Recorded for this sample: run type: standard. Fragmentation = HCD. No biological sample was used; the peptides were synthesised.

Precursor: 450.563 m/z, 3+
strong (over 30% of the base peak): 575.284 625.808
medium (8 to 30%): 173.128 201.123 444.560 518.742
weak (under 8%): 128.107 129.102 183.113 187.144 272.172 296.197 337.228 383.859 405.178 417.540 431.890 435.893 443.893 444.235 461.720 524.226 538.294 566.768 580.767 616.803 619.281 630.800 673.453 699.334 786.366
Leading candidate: VTLNIC(cam)SRC(cam)AR
Assignment confidence: confident
PTMs: carbamidomethylation on C6 and carbamidomethylation on C9 | Formula: C53H96N20O17S2 | Share of listed intensity explained: 90% | Backbone bonds with an ion: 5 of 10 | Observed mass: 1348.667 Da
Assigned peaks: 405.178 -> y6++ | 461.720 -> y7++ | 518.742 -> y8++ | 575.284 -> y9++ | 383.859 -> y9+++ | 625.808 -> y10++ | 417.540 -> y10+++ | 201.123 -> b2 | 566.768 -> y9-NH3++ | 616.803 -> y10-H2O++ | 183.113 -> b2-H2O | 296.197 -> b3-H2O | 173.128 -> a2 | 444.560 -> parent-H2O+++